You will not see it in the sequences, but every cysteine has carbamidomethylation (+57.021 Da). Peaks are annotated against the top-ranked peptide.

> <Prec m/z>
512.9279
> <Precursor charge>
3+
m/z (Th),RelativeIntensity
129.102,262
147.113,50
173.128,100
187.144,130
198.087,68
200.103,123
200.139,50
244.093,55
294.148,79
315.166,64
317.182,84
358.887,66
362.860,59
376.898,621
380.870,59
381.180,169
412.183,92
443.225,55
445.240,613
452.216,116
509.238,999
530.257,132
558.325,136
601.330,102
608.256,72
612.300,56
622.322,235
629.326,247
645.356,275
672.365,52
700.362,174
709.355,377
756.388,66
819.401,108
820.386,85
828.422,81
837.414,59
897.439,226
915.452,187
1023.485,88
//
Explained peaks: 509.238 (y5), 445.240 (y5-CH4SO), 709.355 (y7), 645.356 (y7-CH4SO), 129.102 (y1-H2O), 629.326 (b6), 622.322 (y6), 897.439 (b9-H2O), 915.452 (b9), 700.362 (b7), 381.180 (y3), 558.325 (y6-CH4SO), 530.257 (b5), 200.103 (AQ internal), 452.216 (y4), 819.401 (y8-H2O), 601.330 (a6), 820.386 (y8-NH3), 317.182 (y3-CH4SO), 828.422 (b8), 294.148 (y2), 315.166 (b3), 837.414 (y8), 612.300 (b6-NH3), 443.225 (b4), 244.093 (DQ internal), 672.365 (a7), 200.139 (b2), 147.113 (y1)
Putative IDs:
- AKDQSVAQSLGASM[Oxidation]K | very strong, 99%
PTMs: oxidation on M14
Formula: C62H109N19O24S
Precursor error: +0.3 ppm
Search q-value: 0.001
Species: Nitrososphaera viennensis
Precursor neutral mass: 1535.762 Da
Termini: one end was not made by the enzyme

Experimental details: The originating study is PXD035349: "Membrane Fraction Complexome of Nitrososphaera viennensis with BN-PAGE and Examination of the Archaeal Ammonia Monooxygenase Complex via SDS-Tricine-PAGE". The origin of the sample is Nitrososphaera viennensis EN76. The study characterises the membrane protein complexes of the ammonia-oxidizing archaeon Nitrososphaera viennensis to determine the subunit composition of the ammonia monooxygenase (AMO) complex. Membrane proteins from bioreactor-grown cells were separated by blue native PAGE, and gel bands were analysed by proteomics. The main AMO band was further resolved by SDS-Tricine-PAGE, and an AmoC band was digested with trypsin, chymotrypsin or GluC to distinguish AmoC homologs. Experimental condition: strain: EN76; material: membrane fraction; medium: freshwater medium with ammonium chloride and pyruvate; setting: continuous bioreactor culture; extract: n-dodecyl-beta-D-maltoside solubilised membrane proteins, gel bands. The protease here was trypsin. The experiment used Q Exactive HF as its mass spectrometer. Note that fragments of known charge are reported as if singly charged.